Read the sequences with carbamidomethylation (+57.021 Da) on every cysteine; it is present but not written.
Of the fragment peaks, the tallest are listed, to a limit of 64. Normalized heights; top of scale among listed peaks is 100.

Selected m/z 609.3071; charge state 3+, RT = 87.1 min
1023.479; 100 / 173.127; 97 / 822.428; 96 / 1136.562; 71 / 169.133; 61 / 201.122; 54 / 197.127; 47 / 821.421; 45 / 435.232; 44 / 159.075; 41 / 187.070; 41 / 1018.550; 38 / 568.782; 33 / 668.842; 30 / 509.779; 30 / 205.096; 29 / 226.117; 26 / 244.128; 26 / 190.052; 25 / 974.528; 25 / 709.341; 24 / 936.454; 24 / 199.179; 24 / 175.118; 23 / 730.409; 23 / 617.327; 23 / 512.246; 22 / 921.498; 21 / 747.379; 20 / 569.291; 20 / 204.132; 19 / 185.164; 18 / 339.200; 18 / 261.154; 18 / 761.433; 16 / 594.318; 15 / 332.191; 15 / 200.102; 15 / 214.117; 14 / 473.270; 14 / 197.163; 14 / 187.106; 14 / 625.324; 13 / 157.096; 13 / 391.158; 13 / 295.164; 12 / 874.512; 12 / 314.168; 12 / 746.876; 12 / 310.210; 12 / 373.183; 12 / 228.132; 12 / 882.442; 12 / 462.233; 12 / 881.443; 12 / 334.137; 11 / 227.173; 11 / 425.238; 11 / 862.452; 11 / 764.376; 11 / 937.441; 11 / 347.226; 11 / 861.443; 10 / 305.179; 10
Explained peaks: -
Call: no confident match
Measured neutral mass: 1824.899 Da

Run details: Protein digestion was performed with trypsin. The instrument was Q Exactive.